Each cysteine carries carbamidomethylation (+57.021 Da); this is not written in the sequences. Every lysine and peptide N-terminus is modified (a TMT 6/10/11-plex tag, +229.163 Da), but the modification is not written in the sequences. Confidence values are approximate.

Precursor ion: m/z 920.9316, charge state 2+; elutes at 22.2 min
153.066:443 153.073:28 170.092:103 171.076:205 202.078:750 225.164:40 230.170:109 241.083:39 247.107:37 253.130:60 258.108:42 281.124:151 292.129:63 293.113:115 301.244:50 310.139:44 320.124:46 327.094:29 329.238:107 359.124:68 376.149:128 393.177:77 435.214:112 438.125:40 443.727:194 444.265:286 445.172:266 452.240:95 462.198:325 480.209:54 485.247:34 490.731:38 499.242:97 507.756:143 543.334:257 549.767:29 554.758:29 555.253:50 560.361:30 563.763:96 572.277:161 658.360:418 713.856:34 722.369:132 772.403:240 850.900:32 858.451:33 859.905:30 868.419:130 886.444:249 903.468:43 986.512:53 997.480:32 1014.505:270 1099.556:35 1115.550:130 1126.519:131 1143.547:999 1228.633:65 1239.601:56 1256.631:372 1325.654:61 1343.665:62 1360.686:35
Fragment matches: b1 +V (329.238) | b2 +D (444.265) | b3 +V (543.334) | b4 +D (658.360) | b5 +N (772.403) | b6 +N (886.444) | b7 +Q (1014.505) | b8 +E (1143.547) | b9 +I (1256.631) | b10 +S (1343.665) | b7-NH3 (997.480) | b8-NH3 (1126.519) | b9-NH3 (1239.601) | b10-H2O (1325.654) | a1 (301.244) | a6 (858.451) | a7 (986.512) | a8 (1115.550) | a9 (1228.633) | internal QE (258.108) | internal QY (292.129) | whole tag (230.170)
Potential peptides:
  VDVDNNQEISMQYG (very high)
Modifications: only the fixed ones
Molecular formula: C74[13C]4H122N19[15N]O29S
Monoisotopic mass: 1839.8512 Da
Precursor mass error: -1.4 ppm
Intensity explained: 47%
Backbone bonds with an ion: 10 of 13
Neutral mass: 1839.849 Da
Cleavage: one end was not made by the enzyme

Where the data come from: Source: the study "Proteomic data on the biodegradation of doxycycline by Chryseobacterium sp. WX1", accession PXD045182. In terms of species, the sample is from Chryseobacterium sp. P567. Sample details: strain: WX1; material: cells; time: 24 h; medium: doxycycline degradation medium. Proteins were cut into peptides with trypsin. Spectra were recorded on Orbitrap Exploris 480 using HCD fragmentation.